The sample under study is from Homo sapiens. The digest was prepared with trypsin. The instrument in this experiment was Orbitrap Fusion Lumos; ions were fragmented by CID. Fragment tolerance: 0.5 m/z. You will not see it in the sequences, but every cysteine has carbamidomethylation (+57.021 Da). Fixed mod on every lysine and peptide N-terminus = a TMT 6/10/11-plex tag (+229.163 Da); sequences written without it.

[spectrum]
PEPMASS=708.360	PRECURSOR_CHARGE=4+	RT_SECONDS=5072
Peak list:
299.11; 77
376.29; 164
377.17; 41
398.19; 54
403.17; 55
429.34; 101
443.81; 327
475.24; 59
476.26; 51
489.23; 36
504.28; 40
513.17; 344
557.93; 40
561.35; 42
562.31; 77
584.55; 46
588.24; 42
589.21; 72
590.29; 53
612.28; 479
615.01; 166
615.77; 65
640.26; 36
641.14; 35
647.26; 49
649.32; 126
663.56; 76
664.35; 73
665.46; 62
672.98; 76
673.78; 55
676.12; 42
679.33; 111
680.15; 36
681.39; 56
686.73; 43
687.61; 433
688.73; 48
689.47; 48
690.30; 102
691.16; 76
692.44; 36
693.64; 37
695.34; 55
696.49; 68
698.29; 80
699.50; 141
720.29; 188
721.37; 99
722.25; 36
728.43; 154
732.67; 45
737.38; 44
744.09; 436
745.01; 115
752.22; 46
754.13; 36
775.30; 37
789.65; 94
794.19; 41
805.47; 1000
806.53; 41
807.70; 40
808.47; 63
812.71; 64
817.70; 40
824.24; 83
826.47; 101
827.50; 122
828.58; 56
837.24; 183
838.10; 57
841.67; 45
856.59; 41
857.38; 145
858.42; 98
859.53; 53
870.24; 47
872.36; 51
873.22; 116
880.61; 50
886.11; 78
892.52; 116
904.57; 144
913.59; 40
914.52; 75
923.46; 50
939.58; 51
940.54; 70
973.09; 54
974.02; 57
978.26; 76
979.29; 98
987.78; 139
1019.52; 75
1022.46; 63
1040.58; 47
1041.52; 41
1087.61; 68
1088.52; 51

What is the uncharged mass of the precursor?
2829.411 Da. Working: subtract the proton mass 1.00728 from the m/z, then multiply by 4.

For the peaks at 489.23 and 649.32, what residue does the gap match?
The gap amounts to 160.09; the matching residue is cysteine (C) with carbamidomethylation at residue mass 160.03.

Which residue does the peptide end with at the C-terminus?
Arginine, R.

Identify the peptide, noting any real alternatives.
AKLDNLDEEWATEHACQVSR (confidence 0.99)

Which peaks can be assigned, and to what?
744.09 b(9)^2+, 687.61 y(17)^3+, 443.81 b(4)^2+, 720.29 y(6), 837.24 b(10)^2+, 615.01 b(7)^2+, 728.43 y(12)-18^2+ or b(15)^3+, 857.38 y(7), 987.78 b(13)^2+, 649.32 y(5), 679.33 b(8)^2+, 429.34 y(7)^2+, 721.37 y(6) M+1, 858.42 y(7) M+1, 824.24 b(17)^3+, 489.23 y(4)

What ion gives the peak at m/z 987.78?
The ion observed at m/z 987.78 is b(13)^2+. It represents the first 13 residues (AKLDNLDEEWATE), charge 2+.

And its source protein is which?
Protein odr-4 homolog (ODR4, Q5SWX8), residues 62 to 81.

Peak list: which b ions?
b4, b7, b8, b9, b10, b13 and b17.

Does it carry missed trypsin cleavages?
No cut occurred after K2, so the count is 1.